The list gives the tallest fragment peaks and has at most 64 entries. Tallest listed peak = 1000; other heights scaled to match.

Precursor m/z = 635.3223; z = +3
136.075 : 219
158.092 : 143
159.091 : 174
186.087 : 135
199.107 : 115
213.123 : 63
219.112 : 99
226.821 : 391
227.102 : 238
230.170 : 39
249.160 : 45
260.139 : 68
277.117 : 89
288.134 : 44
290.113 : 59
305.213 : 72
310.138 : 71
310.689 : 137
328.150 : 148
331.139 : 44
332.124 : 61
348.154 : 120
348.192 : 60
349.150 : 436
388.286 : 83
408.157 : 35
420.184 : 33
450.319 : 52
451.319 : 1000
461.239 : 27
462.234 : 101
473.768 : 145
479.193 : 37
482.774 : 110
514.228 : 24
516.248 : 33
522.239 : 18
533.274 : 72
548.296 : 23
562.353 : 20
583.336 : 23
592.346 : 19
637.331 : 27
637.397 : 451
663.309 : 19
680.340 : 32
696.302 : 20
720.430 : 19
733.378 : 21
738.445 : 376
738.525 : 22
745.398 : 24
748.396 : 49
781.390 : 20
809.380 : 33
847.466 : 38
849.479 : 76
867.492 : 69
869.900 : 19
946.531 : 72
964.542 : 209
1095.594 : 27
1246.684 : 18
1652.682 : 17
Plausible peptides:
#1 NAYIAFEMPETWK(tmtpro): 0.99
Elemental formula: C83[13C]7H131N17[15N]2O24S
Precursor mass error: -3.1 ppm
Matched intensity: 83%
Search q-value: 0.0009
Precursor neutral mass: 1902.945 Da
Order not shown by the fragments: N1-A2
Peak labels: {"y1": 451.319, "y2": 637.397, "b3": 349.150, "y3": 738.445, "internal PE": 227.102, "imm. Y": 136.075, "y5": 964.542, "imm. W": 159.091, "internal PET": 328.150, "y5-H2O^2+": 473.768, "a2": 158.092, "y2-NH3^2+": 310.689, "b2": 186.087, "internal AFE": 348.154, "internal PE-CO": 199.107, "y5^2+": 482.774, "b4": 462.234, "internal AF": 219.112, "internal FE": 277.117, "y4-H2O": 849.479, "intact tag": 305.213, "b5": 533.274, "y5-H2O": 946.531, "internal PET-H2O": 310.138, "y4": 867.492, "internal TW-CO": 260.139, "b3-NH3": 332.124, "internal AYI": 348.192, "b3-H2O": 331.139, "internal TW": 288.134, "internal AFEM": 479.193, "internal FEM": 408.157, "b7": 809.380, "b5-NH3": 516.248, "b6": 680.340, "internal IAFE": 461.239, "internal PETW": 514.228, "y6^2+": 548.296, "a7": 781.390, "b6-NH3": 663.309, "y3-H2O": 720.430}

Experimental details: The digestion used trypsin. MS used: Orbitrap Fusion Lumos.